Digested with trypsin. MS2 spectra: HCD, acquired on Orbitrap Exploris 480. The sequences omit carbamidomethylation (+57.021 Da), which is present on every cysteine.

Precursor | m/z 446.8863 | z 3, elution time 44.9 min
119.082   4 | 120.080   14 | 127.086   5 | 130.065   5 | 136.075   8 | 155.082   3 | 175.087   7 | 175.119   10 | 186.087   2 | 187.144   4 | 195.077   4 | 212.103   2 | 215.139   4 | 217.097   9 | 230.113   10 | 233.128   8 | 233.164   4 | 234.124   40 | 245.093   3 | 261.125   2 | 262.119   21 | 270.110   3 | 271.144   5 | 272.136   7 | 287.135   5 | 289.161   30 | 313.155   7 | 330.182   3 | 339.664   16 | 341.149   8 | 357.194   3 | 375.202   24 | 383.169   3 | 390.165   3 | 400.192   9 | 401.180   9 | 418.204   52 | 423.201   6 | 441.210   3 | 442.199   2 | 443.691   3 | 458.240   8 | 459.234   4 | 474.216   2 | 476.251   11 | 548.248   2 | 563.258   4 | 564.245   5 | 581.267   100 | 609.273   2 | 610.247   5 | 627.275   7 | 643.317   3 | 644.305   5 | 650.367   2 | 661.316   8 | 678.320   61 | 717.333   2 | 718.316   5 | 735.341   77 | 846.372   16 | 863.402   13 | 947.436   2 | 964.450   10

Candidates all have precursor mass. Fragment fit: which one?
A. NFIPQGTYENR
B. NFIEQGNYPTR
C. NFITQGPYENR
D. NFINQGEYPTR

C fits best.

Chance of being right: 99%
Marked peaks:
- y4, 581.267
- y6, 735.341
- y5, 678.320
- y3, 418.204
- a2, 234.124
- y2, 289.161
- b3, 375.202
- b2, 262.119
- y7-NH3, 846.372
- y5^2+, 339.664
- F immonium, 120.080
- y7, 863.402
- b4, 476.251
- y8, 964.450
- internal TQ, 230.113
- y1, 175.119
- y3-NH3, 401.180
- y3-H2O, 400.192
- b4-H2O, 458.240
- Y immonium, 136.075
- internal PY-CO, 233.128
- y2-NH3, 272.136
- y7-H2O^2+, 423.201
- internal TQG, 287.135
- y4-NH3, 564.245
- b6-NH3, 644.305
- internal GP-CO, 127.086
- y6-NH3, 718.316
- internal IT, 215.139
- y4-H2O, 563.258
- internal IT-CO, 187.144
- internal GP, 155.082
- parent-NH3^3+, 441.210
- b3-H2O, 357.194
- internal PYE, 390.165
- b6-H2O, 643.317
- b2-NH3, 245.093
- y8-NH3^2+, 474.216
- internal TQ-H2O, 212.103
- y6-H2O, 717.333
- internal QG, 186.087
- internal PY, 261.125